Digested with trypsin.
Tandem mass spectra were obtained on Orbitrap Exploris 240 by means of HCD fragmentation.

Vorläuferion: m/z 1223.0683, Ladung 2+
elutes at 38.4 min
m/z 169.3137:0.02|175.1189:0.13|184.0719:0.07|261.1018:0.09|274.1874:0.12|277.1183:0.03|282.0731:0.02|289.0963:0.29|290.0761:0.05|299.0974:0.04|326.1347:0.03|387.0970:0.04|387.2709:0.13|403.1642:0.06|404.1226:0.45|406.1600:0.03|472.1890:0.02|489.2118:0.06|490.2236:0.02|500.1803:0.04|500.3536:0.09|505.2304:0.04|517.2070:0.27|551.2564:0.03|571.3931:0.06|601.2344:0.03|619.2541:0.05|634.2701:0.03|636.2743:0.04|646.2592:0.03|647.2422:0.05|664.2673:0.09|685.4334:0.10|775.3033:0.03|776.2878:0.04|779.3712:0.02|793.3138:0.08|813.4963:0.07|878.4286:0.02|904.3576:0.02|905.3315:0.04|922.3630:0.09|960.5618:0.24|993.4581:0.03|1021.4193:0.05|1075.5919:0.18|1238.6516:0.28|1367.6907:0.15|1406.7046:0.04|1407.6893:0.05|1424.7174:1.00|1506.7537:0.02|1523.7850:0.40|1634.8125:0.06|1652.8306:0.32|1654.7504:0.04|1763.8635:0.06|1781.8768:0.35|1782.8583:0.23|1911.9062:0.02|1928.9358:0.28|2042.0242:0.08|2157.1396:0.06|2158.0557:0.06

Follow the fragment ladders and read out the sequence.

The precursor sits at m/z 1223.0683 with charge 2+, so the neutral mass is 2444.122 Da.

Take water plus a proton (19.018) as the start and read the y series from the C-terminus:
y1 175.1189: +156.1011 = R
y2 274.1874: +99.0685 = V
y3 387.2709: +113.0835 = L/I
y4 500.3536: +113.0827 = L/I
y5 571.3931: +71.0395 = A
y6 685.4334: +114.0403 = N
y7 813.4963: +128.0629 = Q
y8 960.5618: +147.0655 = F
y9 1075.5919: +115.0301 = D
y10 1238.6516: +163.0597 = Y
y11 1367.6907: +129.0391 = E
y12 1424.7174: +57.0267 = G
y13 1523.7850: +99.0676 = V
y14 1652.8306: +129.0456 = E
y15 1781.8768: +129.0462 = E
y16 1928.9358: +147.0590 = F
y17 2042.0242: +113.0884 = L/I
The last y ion falls 403.11 short of MH+, which corresponds to a gap of unknown composition

b series, reading in from the N-terminus, initial value a proton (1.007):
b2 289.0963: +288.0890 = possibly C(+71.04) + N (order not shown)
b3 404.1226: +115.0263 = D
b4 517.2070: +113.0844 = L/I
b6 793.3138: +276.1068 = possibly E + F (order not shown)
b7 922.3630: +129.0492 = E
b8 1021.4193: +99.0563 = V

Reading, N- to C-terminus: [288.0890]DLFEEVGEYDFQNALLVR (unresolved stretches are given as masses). L stands for leucine or isoleucine, which have the same mass.

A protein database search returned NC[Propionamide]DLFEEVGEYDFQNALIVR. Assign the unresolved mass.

288.0890 Da is NC[Propionamide], whose residues add up to 288.089.
Peptide mass: 2444.132 Da (calculated).

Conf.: high, 99%
Peak assignments: 175.1189 is y1 | 261.1018 is a2 | 274.1874 is y2 | 277.1183 is int(FE) | 289.0963 is b2 | 387.0970 is b3-17 | 387.2709 is y3 | 403.1642 is int(C[Propionamide]DL) | 404.1226 is b3 | 406.1600 is int(FEE) | 489.2118 is a4 | 500.1803 is b4-17 | 500.3536 is y4 | 505.2304 is int(DLFE) | 517.2070 is b4 | 571.3931 is y5 | 646.2592 is b5-18 | 647.2422 is b5-17 | 685.4334 is y6 | 775.3033 is b6-18 | 776.2878 is b6-17 | 793.3138 is b6 | 813.4963 is y7 | 904.3576 is b7-18 | 905.3315 is b7-17 | 922.3630 is b7 | 960.5618 is y8 | 1021.4193 is b8 | 1075.5919 is y9 | 1238.6516 is y10 | 1367.6907 is y11 | 1406.7046 is y12-18 | 1407.6893 is y12-17 | 1424.7174 is y12 | 1506.7537 is y13-17 | 1523.7850 is y13 | 1634.8125 is y14-18 | 1652.8306 is y14 | 1763.8635 is y15-18 | 1781.8768 is y15 | 1911.9062 is y16-17 | 1928.9358 is y16 | 2042.0242 is y17